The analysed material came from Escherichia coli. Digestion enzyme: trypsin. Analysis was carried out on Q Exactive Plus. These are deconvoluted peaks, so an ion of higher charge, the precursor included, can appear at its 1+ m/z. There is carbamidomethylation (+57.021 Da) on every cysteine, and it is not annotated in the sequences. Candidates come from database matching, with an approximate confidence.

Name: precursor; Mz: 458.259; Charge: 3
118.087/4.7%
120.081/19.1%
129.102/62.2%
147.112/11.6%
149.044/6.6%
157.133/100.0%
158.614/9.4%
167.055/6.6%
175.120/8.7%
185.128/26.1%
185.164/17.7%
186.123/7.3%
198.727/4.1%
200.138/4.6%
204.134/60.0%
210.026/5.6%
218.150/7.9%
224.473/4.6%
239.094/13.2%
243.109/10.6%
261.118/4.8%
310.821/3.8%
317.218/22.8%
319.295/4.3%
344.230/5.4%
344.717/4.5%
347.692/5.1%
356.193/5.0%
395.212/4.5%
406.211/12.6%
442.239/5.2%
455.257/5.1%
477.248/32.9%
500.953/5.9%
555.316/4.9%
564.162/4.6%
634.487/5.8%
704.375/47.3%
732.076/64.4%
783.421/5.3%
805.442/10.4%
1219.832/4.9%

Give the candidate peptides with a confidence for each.
VINQLTGGLAGMAK
Estimated confidence: 99%

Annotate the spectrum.
147.112 [y1], 218.150 [y2], 406.211 [y4], 477.248 [y5], 704.375 [y8], 455.257 [b4], 129.102 [y1-H2O], 200.138 [y2-H2O], 185.164 [a2], 356.193 [INQ internal]

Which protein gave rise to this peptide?
Dihydrolipoyl dehydrogenase (lpdA, P0A9P2), residues 93 to 106.

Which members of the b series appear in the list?
b4.